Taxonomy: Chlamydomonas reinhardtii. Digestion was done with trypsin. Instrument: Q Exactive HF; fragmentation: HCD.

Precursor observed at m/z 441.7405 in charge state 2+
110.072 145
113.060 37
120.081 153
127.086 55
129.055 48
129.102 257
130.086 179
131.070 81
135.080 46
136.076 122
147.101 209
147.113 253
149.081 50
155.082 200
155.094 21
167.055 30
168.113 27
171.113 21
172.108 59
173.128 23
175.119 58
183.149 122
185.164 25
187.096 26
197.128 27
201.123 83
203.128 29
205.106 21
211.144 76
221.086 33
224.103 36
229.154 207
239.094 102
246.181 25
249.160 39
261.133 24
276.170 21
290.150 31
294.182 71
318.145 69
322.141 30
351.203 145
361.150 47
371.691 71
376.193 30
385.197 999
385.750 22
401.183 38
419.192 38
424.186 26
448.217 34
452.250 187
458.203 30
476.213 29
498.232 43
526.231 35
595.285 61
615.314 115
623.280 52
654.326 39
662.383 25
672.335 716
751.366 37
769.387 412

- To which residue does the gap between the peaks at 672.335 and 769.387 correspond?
  It works out to 97.052, which fits proline (P) (residue mass 97.053).

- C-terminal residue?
  Lysine (K)

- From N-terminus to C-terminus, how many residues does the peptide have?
  8 residues long.

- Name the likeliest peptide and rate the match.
  LPGYTGFK (very strong)

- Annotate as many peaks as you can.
  y7++ = 385.197; y6+ = 672.335; y7+ = 769.387; y1-H2O+ = 129.102; y1+ = 147.113; internal PG = 155.082; y4+ = 452.250; y1-NH3+ = 130.086; imm. F = 120.081; y3+ = 351.203; a2+ = 183.149; imm. Y = 136.076; y5+ = 615.314; b2+ = 211.144; y2+ = 294.182; internal PGY = 318.145; internal PG-CO = 127.086; internal PGYTGF = 623.280; y6-H2O+ = 654.326; internal PGYT = 419.192; internal GYT = 322.141; y7-H2O++ = 376.193; internal PGYTG = 476.213; y2-H2O+ = 276.170

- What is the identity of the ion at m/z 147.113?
  m/z 147.113 is assigned as y1+, that is, the last residue (K), charge 1+.

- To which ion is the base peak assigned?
  The peak at m/z 385.197 comes from y7++, that is, the last 7 residues (PGYTGFK), charge 2+.

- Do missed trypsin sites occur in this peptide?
  None present.